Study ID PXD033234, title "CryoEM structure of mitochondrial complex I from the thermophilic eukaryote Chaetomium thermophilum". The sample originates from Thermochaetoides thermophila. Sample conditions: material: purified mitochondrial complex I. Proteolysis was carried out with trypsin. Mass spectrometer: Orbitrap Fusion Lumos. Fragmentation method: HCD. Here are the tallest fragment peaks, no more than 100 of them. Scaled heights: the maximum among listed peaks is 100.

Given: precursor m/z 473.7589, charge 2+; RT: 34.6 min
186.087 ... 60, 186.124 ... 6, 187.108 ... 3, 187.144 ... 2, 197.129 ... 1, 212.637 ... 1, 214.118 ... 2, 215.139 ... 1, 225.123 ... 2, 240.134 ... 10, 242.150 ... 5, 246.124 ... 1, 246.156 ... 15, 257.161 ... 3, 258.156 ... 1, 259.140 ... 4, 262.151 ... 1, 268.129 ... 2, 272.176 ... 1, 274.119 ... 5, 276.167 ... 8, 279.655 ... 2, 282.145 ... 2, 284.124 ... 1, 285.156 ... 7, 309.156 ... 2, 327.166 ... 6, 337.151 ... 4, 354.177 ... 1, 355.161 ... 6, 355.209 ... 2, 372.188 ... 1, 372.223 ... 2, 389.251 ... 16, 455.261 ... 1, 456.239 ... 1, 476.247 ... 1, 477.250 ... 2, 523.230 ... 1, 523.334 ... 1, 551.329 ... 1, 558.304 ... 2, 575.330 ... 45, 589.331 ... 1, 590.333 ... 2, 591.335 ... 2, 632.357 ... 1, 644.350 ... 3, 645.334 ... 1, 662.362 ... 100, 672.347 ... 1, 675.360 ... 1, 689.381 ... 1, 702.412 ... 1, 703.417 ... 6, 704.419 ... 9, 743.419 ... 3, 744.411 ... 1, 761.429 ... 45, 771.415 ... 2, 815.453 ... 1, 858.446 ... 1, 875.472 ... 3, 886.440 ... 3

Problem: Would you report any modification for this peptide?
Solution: No, none to report.

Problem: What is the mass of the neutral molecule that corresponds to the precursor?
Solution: Neutral mass = 2 × (m/z − 1.00728) = 945.503 Da.

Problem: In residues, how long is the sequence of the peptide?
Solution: It has 8 residues.

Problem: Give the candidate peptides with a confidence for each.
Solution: ANVSWLTR - near certain

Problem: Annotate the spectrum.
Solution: b2 (186.087), NV-28 internal (186.124), VS internal (187.108), LT-28 internal (187.144), LT-18 internal (197.129), NV internal (214.118), LT internal (215.139), SW-28 internal (246.124), a3 (257.161), y2-18 (258.156), y2-17 (259.140), b3-17 (268.129), SW internal (274.119), y2 (276.167), y4-17^2 (279.655), b3 (285.156), b4-18 (354.177), b4-17 (355.161), b4 (372.188), y3-17 (372.223), y3 (389.251), y4-17 (558.304), y4 (575.330), y5-18 (644.350), y5-17 (645.334), y5 (662.362), y6-18 (743.419), y6 (761.429), y7-17 (858.446), y7 (875.472)